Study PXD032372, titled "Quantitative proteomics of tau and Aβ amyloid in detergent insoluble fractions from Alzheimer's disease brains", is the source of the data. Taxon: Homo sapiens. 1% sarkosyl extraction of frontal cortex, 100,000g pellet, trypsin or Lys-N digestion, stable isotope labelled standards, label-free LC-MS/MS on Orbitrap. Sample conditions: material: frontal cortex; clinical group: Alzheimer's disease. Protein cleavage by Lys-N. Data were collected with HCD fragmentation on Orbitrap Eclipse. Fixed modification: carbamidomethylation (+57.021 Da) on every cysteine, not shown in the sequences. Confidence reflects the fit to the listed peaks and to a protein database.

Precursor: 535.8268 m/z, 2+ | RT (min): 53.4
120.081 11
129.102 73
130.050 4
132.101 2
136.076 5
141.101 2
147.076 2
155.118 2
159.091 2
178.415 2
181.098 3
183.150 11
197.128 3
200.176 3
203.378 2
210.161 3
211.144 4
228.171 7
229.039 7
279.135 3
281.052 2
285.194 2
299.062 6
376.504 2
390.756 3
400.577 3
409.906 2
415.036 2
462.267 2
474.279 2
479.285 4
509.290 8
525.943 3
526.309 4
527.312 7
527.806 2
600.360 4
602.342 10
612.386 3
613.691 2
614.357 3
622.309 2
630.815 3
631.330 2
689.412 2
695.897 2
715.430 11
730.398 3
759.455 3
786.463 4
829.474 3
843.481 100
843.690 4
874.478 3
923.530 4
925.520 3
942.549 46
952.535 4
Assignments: 132.101 (y(1)+) | 474.279 (y(3)+) | 602.342 (y(4)+) | 715.430 (y(5)+) | 786.463 (y(6)+) | 843.481 (y(7)+) | 942.549 (y(8)+) | 228.171 (b(2)+) | 285.194 (b(3)+) | 925.520 (y(8)-NH3+) | 210.161 (b(2)-H2O+) | 211.144 (b(2)-NH3+) | 200.176 (a(2)+) | 527.312 (parent-NH3++) | 159.091 (immonium W)
Peptide call: KVGAIQRWL [99%]
Mods: none
Formula: C50H83N15O11
Calculated mass: 1069.6396 Da
Explained intensity: 49%
Bonds covered: 7 of 8
Precursor neutral mass: 1069.639 Da